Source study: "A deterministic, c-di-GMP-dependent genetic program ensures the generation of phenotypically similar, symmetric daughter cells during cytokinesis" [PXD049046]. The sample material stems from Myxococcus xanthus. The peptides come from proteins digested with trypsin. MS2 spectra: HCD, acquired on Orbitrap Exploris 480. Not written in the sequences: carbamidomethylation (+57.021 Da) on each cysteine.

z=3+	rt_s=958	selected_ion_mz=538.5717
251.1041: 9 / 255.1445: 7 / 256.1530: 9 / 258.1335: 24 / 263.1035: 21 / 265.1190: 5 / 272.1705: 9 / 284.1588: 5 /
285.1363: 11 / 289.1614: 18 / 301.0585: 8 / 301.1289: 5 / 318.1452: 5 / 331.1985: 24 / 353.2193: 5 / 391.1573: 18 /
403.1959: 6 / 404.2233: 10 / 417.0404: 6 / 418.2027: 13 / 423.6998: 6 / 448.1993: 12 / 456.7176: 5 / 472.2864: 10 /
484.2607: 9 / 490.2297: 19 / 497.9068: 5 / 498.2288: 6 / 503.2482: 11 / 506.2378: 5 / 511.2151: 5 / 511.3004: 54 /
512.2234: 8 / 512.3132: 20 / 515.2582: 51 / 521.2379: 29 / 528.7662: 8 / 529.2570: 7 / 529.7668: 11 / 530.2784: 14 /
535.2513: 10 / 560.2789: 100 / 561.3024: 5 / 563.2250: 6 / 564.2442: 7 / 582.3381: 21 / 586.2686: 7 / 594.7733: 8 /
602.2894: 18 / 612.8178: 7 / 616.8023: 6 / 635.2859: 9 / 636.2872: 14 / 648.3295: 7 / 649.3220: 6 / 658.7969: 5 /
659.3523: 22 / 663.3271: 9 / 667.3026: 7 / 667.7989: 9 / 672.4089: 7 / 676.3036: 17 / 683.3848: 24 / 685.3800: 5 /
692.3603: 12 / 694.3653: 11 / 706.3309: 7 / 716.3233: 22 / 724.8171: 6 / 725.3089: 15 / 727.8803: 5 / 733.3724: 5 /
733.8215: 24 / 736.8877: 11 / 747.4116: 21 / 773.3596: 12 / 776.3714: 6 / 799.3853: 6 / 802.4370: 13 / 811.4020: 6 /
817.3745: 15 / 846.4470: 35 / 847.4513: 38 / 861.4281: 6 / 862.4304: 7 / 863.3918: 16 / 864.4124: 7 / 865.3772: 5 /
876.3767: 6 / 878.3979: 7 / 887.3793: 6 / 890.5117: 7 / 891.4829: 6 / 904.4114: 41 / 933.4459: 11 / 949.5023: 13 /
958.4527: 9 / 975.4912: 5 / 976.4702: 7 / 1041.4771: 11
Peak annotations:
y2	289.1614
y3	418.2027
y4	515.2582
y4++	258.1335
y5	602.2894
y6	716.3233
y7	817.3745
y8	904.4114
y9	1041.4771
y9++	521.2379
y10++	594.7733
y11++	676.3036
y12++	733.8215
b2	263.1035
y4-NH3	498.2288
y8-NH3	887.3793
y10-NH3++	586.2686
y11-H2O++	667.3026
y11-NH3++	667.7989
y12-H2O++	724.8171
y12-NH3++	725.3089
int YFH	448.1993
int DYFH	563.2250
Candidates:
1. FDYFHSTNSPENR | 0.99
Chemical formula: C71H96N20O24 | Calculated monoisotopic mass: 1612.6906 Da | Precursor error: +1.6 ppm | Share of listed intensity explained: 30% | Species: Myxococcus xanthus | Order not fixed by the main ion series: N12-R13